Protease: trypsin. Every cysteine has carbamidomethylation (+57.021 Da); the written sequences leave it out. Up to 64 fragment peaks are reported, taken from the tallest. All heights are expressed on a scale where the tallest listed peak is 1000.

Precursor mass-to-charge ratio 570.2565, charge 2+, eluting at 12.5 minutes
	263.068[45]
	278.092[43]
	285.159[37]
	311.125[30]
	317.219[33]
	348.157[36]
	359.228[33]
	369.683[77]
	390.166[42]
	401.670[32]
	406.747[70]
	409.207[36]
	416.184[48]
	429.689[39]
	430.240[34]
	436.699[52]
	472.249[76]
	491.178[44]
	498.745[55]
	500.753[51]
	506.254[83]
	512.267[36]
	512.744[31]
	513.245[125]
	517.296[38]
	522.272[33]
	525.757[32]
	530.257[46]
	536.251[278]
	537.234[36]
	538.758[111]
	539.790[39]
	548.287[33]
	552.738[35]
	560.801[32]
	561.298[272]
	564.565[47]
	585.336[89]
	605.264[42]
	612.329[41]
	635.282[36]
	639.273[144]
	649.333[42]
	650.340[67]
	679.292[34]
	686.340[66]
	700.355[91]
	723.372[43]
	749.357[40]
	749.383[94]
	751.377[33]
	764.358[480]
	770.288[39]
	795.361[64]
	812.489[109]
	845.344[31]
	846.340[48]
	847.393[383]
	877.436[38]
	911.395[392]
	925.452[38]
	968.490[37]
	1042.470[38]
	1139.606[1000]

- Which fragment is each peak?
  a3 at 348.157 | y4-64 at 472.249 | b4 at 491.178 | y8^2 at 512.744 | y4 at 536.251 | y5-64 at 585.336 | y5 at 649.333 | y6 at 764.358 | y7-64 at 847.393 | y7 at 911.395

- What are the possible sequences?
    DIM[Oxidation]DIDVM[Oxidation]R, probability 99%

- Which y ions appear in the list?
  y4, y5, y6, y7 and y8.